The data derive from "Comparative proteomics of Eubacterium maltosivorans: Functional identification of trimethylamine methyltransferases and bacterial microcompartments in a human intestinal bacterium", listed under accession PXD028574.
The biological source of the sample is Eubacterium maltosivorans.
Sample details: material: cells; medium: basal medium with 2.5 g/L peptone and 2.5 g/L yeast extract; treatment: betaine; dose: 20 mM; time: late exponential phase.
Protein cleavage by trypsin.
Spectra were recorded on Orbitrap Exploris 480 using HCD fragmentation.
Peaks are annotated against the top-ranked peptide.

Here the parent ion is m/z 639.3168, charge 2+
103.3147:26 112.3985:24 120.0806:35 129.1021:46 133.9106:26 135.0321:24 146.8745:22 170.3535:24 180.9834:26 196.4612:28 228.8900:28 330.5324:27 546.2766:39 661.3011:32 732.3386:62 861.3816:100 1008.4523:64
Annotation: 546.2766 y5+ | 661.3011 y6+ | 732.3386 y7+ | 861.3816 y8+ | 1008.4523 y9+ | 129.1021 a2+ | 120.0806 immonium F
ID: VGLFEADGGAWR
Probability correct: 90%
Lower-ranked matches: none
Mods: none
Molecular formula: C58H84N16O17
Protein's organism: Eubacterium maltosivorans
Measured neutral mass: 1276.619 Da
Stretches of unproven order: V1-L3, G8-R12